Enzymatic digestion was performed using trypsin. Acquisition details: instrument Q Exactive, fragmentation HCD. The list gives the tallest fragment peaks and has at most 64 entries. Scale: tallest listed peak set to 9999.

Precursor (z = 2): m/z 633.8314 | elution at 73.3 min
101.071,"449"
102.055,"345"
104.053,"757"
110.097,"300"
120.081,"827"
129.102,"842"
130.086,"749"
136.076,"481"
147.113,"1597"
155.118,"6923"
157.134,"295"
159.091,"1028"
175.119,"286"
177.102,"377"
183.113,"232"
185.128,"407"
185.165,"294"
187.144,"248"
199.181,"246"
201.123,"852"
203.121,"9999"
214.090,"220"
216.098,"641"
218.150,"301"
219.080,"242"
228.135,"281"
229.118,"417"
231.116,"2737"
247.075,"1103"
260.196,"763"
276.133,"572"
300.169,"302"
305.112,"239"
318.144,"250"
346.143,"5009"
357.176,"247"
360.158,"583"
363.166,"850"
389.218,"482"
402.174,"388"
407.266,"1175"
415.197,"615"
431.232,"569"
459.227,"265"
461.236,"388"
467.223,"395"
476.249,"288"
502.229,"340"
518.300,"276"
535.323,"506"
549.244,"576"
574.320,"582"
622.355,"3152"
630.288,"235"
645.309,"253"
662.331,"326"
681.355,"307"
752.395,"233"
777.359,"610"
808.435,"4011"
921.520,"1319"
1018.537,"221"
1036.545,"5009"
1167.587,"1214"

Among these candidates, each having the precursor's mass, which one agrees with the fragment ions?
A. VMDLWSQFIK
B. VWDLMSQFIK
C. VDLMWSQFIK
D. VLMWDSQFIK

Best fit: A
A count of matched b and y ions gives 13 for A, 7 for B, 9 for C and 7 for D.

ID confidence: 0.99
Matched peaks: 147.11 y1, 260.20 y2, 407.27 y3, 535.32 y4, 622.36 y5, 808.44 y6, 921.52 y7, 1036.55 y8, 1167.59 y9, 231.12 b2, 346.14 b3, 459.23 b4, 645.31 b5, 129.10 y1-H2O, 130.09 y1-NH3, 518.30 y4-NH3, 1018.54 y8-H2O, 203.12 a2, 318.14 a3, 431.23 a4, 201.12 int DL-CO, 216.10 int SQ, 219.08 int MD-CO, 229.12 int DL, 247.08 int MD, 276.13 int QF, 300.17 int LW, 360.16 int MDL, 363.17 int SQF, 389.22 int QFI, 402.17 int WSQ, 415.20 int DLW, 476.25 int SQFI, 502.23 int DLWS, 549.24 int WSQF, 101.07 Imm-Q, 104.05 Imm-M, 120.08 Imm-F, 159.09 Imm-W